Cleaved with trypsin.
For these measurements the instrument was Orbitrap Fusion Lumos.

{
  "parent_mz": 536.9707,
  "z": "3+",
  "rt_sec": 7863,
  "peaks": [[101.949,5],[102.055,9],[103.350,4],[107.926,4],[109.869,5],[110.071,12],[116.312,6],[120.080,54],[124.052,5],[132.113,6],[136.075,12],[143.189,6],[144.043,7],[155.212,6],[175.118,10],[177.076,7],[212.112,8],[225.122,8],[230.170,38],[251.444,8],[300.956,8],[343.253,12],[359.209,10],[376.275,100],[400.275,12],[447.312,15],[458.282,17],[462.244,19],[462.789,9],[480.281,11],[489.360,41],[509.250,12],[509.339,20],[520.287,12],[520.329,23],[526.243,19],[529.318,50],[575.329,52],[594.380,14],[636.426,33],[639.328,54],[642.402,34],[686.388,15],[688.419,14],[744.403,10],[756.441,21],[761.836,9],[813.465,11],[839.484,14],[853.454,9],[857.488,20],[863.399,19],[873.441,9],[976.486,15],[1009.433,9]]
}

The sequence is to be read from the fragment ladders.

The precursor, m/z 536.9707 with charge state 3+, has neutral mass 1607.890 Da.

y series | from C-terminus | start H2O + H+ (19.018):
y1 175.118: +156.100 = R
y? 526.243: +351.125 = a gap that this step does not resolve
y? 639.328: +113.085 = L/I
y? 853.454: +214.126 = possibly L/I + T (order not shown)
How far from the last y ion to MH+? 755.44 = a gap that this step does not resolve

b series from the N-terminal end, starting value H+ (1.007):
b1 359.209: +358.202 = E with the terminal +229.16
b2 458.282: +99.073 = V
b3 529.318: +71.036 = A
b4 642.402: +113.084 = L/I
b5 756.441: +114.039 = N
b6 857.488: +101.047 = T

b 857.488 plus y 639.328 differs from the neutral mass plus two protons by 113.09 = L/I

The steps fix [+229.1629]-EVALNTLL[gap 351.125]R, where a mass stands for residues that they leave open. Any L could be I.

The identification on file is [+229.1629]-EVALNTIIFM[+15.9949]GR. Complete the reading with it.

FM[+15.9949]G weighs 351.125, for the gap of 351.125.
Its calculated mass is 1607.891 Da, and the precursor gives 1607.890.

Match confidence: secure, 99%
Ions assigned:
120.080 F immonium
639.328 y5
575.329 y5-CH4SO
529.318 b3
230.170 whole tag
642.402 b4
756.441 b5
857.488 b6
526.243 y4
462.244 y4-CH4SO
458.282 b2
839.484 b6-H2O
175.118 y1
359.209 b1
853.454 y7
102.055 E immonium